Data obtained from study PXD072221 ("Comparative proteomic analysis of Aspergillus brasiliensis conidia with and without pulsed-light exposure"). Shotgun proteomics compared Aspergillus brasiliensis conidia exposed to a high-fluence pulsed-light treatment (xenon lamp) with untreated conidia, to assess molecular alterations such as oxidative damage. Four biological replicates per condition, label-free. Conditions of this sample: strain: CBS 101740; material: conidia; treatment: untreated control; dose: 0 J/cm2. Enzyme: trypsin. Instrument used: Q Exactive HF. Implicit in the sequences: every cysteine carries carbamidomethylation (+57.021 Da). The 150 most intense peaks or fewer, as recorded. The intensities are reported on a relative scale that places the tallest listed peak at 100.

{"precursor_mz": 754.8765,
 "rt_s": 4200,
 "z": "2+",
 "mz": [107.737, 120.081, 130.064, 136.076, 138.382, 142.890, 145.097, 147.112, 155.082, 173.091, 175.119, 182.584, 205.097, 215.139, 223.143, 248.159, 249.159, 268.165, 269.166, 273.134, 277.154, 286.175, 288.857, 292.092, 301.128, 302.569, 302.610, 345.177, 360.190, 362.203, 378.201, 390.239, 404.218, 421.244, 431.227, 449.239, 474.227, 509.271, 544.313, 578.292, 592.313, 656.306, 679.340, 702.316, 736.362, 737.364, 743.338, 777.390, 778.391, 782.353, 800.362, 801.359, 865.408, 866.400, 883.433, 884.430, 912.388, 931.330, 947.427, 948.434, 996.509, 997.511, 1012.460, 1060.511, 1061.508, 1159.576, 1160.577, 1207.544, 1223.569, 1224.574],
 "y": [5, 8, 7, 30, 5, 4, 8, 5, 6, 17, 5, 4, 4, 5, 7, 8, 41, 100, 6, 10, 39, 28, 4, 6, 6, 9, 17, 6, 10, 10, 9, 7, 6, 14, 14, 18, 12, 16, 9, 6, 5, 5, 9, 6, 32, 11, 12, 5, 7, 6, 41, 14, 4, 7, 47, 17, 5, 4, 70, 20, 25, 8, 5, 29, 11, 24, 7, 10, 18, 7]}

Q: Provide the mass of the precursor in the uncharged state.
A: Subtract 1.00728 from the m/z and multiply the result by 2: 1507.738 Da.

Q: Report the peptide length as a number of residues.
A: Residue count: 13.

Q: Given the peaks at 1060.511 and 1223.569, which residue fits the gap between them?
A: A residue mass of 163.063, that of tyrosine (Y), matches the observed gap of 163.058.

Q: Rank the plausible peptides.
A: ATIYLFGSM(ox)FNTK
Est. probability: 99%

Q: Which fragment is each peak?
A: 120.081 imm F, 136.076 imm Y, 145.097 a2+, 147.112 y1+, 155.082 b2-H2O+, 173.091 b2+, 205.097 internal-FG, 215.139 internal-TI, 248.159 y2+, 249.159 internal-IY-CO, 268.165 b3-H2O+, 269.166 b3-H2O+ 13C, 277.154 internal-IY, 286.175 b3+, 345.177 y3-NH3+, 360.190 internal-TIY-H2O, 362.203 y3+, 378.201 internal-TIY, 390.239 internal-IYL, 421.244 a4+, 431.227 b4-H2O+, 449.239 b4+, 509.271 y4+, 544.313 b5-H2O+, 656.306 y5+, 679.340 y6-CH4SO+, 736.362 y7-CH4SO+, 737.364 y7-CH4SO+ 13C, 743.338 y6+, 782.353 y7-H2O+, 800.362 y7+, 801.359 y7+ 13C, 883.433 y8-CH4SO+, 884.430 y8-CH4SO+ 13C, 947.427 y8+, 948.434 y8+ 13C, 996.509 y9-CH4SO+, 997.511 y9-CH4SO+ 13C, 1060.511 y9+, 1061.508 y9+ 13C, 1159.576 y10-CH4SO+, 1160.577 y10-CH4SO+ 13C, 1223.569 y10+, 1224.574 y10+ 13C